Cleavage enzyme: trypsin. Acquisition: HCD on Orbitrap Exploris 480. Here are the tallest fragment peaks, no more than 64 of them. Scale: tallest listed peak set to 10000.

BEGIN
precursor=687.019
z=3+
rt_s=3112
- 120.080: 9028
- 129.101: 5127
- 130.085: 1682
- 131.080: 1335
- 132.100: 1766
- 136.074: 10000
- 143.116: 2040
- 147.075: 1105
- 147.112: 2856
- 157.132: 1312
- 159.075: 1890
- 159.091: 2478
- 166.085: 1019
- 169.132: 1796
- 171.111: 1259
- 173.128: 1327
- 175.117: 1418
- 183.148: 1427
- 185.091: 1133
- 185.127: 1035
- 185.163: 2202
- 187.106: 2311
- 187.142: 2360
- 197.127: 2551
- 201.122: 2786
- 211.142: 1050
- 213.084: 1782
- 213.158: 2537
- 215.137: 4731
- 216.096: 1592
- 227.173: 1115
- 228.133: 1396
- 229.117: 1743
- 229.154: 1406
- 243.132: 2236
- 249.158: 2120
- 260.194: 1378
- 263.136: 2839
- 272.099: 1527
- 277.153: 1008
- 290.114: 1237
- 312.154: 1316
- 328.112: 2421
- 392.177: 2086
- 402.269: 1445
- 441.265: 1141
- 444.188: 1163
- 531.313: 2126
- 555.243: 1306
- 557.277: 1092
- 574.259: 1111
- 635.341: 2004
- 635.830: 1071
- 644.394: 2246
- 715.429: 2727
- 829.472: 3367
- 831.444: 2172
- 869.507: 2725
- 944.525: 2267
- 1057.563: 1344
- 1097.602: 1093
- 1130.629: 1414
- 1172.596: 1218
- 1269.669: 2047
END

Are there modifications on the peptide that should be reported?
No modifications to list.

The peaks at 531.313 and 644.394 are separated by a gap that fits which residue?
Observed difference: 113.081. Matching residue: leucine or isoleucine (L/I). Residue mass: 113.084.

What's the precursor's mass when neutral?
2058.035 Da, where the mass equals 3 times (m/z − 1.00728).

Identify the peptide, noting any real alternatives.
ASMATITNPDDLNALEAALK [very strong, 99%]

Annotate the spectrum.
129.101 y1-H2O, 130.085 y1-NH3, 131.080 a2, 147.112 y1, 159.075 b2, 260.194 y2, 272.099 b3-H2O, 290.114 b3, 328.112 int. PDD, 402.269 y4, 444.188 b5-H2O, 531.313 y5, 557.277 b6-H2O, 635.341 y12++, 644.394 y6, 715.429 y7, 829.472 y8, 1172.596 y11, 1269.669 y12

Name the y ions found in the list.
y1, y2, y4, y5, y6, y7, y8, y11 and y12.